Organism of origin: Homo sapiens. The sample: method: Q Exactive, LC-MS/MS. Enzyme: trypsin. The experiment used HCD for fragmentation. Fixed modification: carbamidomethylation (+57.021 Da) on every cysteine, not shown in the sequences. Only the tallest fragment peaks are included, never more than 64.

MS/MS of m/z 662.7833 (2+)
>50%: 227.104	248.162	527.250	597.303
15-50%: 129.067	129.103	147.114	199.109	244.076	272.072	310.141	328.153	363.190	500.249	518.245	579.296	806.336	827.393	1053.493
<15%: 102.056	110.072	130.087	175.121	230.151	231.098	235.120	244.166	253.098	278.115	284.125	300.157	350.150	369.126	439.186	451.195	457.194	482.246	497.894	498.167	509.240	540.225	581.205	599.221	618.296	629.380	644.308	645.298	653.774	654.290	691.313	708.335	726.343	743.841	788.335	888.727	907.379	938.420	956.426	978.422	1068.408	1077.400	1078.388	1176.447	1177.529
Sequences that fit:
- [Gln->pyro-Glu]-QCPETEPHDTK, probability 0.99
PTMs: cyclisation to pyroglutamate on the N-terminus
Molecular formula: C54H81N15O22S
Mass error: +9.0 ppm
Explained intensity: 82%
Cleavages seen: 9 of 10
Protein match: Biorientation of chromosomes in cell division protein 1-like 1 (BOD1L1, Q8NFC6)
Position in protein: 2801-2811
Species: Homo sapiens
Residues whose order the peaks leave open: Q1-C2
Peak assignments: [(102.06, "Imm-E"), (110.07, "Imm-H"), (129.10, "y1-H2O"), (130.09, "y1-NH3"), (147.11, "y1"), (199.11, "int(PE-CO)"), (227.10, "int(PE)"), (230.15, "y2-H2O"), (231.10, "int(ET)"), (235.12, "int(PH)"), (244.08, "a2"), (248.16, "y2"), (272.07, "b2"), (310.14, "int(PET-H2O)"), (328.15, "int(PET)"), (350.15, "int(PHD)"), (363.19, "y3"), (369.13, "b3"), (451.20, "int(PHDT)"), (457.19, "int(PETE)"), (498.17, "b4"), (500.25, "y4"), (518.25, "y9-H2O^2"), (527.25, "y9^2"), (579.30, "y5-H2O"), (581.21, "b5-H2O"), (597.30, "y5"), (599.22, "b5"), (653.77, "prec-H2O^2"), (691.31, "int(PETEPH)"), (708.34, "y6-H2O"), (726.34, "y6"), (827.39, "y7"), (938.42, "y8-H2O"), (1053.49, "y9"), (1077.40, "b9")]